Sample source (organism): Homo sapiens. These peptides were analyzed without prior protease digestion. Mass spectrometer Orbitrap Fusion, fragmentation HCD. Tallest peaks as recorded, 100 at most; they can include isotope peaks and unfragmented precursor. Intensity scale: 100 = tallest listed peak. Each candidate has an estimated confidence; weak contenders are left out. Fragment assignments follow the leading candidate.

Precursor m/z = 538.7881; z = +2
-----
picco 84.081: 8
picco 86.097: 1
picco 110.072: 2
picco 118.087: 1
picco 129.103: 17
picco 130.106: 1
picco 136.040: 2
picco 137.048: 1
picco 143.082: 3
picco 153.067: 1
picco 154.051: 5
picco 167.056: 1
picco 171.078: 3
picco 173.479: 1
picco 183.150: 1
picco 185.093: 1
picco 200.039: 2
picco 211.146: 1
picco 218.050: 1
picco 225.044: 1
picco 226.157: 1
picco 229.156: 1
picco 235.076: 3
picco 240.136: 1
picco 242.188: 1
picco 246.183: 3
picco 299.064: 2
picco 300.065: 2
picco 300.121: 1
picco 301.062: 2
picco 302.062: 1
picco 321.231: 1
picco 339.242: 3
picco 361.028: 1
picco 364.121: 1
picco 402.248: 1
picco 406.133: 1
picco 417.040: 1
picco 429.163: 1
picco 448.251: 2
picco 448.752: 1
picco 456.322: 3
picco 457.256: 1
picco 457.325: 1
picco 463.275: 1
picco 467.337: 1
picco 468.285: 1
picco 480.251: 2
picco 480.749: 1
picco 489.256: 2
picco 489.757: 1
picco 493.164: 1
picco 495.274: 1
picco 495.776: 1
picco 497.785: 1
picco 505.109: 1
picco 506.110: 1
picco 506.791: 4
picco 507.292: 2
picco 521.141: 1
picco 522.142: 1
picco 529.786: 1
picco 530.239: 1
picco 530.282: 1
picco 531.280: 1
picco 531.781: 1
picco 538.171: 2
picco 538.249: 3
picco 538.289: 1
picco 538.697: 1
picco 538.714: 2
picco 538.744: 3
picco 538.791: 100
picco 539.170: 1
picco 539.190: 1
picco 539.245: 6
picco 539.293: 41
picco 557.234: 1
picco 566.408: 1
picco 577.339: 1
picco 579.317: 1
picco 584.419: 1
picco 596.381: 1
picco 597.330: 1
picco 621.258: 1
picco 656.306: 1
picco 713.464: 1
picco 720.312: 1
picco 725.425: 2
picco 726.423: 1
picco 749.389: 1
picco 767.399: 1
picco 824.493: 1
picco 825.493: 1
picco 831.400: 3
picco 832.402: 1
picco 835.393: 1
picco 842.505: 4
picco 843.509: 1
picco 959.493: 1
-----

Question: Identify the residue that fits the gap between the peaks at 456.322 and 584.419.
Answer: Observed difference: 128.097. Matching residue: lysine (K). Residue mass: 128.095.

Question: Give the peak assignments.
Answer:
* 118.087 = y(1) +V
* 246.183 = y(2) +K
* 456.322 = y(4) +PL
* 584.419 = y(5) +K
* 713.464 = y(6) +E
* 842.505 = y(7) +E
* 495.274 = y(8)^2 +M[Oxidation]
* 235.076 = b(2) +SM[Oxidation]
* 364.121 = b(3) +E
* 493.164 = b(4) +E
* 621.258 = b(5) +K
* 831.400 = b(7) +PL
* 959.493 = b(8) +K
* 480.251 = b(8)^2
* 229.156 = y(2)-NH3
* 824.493 = y(7)-H2O
* 463.275 = y(8)-CH4SO^2
* 171.078 = b(2)-CH4SO
* 300.121 = b(3)-CH4SO
* 429.163 = b(4)-CH4SO
* 767.399 = b(7)-CH4SO
* 506.791 = precursor-CH4SO^2
* 529.786 = precursor-H2O^2
* 538.791 = precursor^2
* 339.242 = int. KPL
* 406.133 = int. M[Oxidation]EE
* 467.337 = int. KPLK
* 468.285 = int. EKPL
* 84.081 = imm. K-NH3
* 86.097 = imm. L/I
* 457.325 = y(4) iso1
* 480.749 = b(8)^2 iso1
* 495.776 = y(8)^2 iso1
* 507.292 = precursor-CH4SO^2 iso1
* 530.282 = precursor-H2O^2 iso1
* 825.493 = y(7)-H2O iso1
* 832.402 = b(7) iso1
* 843.509 = y(7) iso1

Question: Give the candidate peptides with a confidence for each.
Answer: SM[Oxidation]EEKPLKV, 0.99

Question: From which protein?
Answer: Lysine-specific demethylase 5A (KDM5A, P29375), residues 1488 to 1496.

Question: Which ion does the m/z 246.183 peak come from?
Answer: That's y(2) at m/z 246.183, in other words the last 2 residues (KV), charge 1+.